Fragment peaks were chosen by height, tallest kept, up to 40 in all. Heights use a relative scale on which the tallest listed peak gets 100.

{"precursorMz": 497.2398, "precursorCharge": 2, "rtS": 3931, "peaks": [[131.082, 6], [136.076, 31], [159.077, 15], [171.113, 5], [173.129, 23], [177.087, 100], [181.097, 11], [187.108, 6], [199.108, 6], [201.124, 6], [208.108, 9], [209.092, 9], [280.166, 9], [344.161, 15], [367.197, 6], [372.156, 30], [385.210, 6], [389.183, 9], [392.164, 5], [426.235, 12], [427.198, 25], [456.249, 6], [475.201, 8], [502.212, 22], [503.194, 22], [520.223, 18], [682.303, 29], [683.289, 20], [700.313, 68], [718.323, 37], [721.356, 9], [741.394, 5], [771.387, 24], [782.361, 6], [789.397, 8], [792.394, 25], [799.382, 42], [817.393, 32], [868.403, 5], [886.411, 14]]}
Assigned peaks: y2 +SA = 177.087, b3 +QPY = 389.183, b4 +M = 520.223, b6 +PT = 718.323, b7 +V = 817.393, y2-H2O = 159.077, y5-H2O = 456.249, b2-H2O = 208.108, b2-NH3 = 209.092, b3-NH3 = 372.156, b4-H2O = 502.212, b4-NH3 = 503.194, b6-H2O = 700.313, b7-H2O = 799.382, b8-H2O = 886.411, a7 = 789.397, internal PT-CO = 171.113, internal TV-CO = 173.129, internal PT-H2O = 181.097, internal VS = 187.108, internal PT = 199.108, internal TV = 201.124, internal PTVS = 385.210, internal PYM = 392.164, imm(Y) = 136.076
Proposed peptides:
#1 QPYMPTVSA: 99%
Chemical formula: C44H68N10O14S | Precursor mass error: +1.3 ppm | Backbone bonds with an ion: 4 of 8 | Source protein: Methionine--tRNA ligase, cytoplasmic (MARS1, P56192) | Order not fixed by the main ion series: Q1-Y3, P5-T6, S8-A9

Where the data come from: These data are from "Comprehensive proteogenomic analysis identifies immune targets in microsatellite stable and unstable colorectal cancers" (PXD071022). Source organism: Homo sapiens. The sample: material: primary tumor tissue (large intestine); clinical group: mucinous adenocarcinoma; extract: HLA class I peptides (W6/32 immunoprecipitation). Protease digestion: not performed. For these measurements the instrument was Orbitrap Ascend.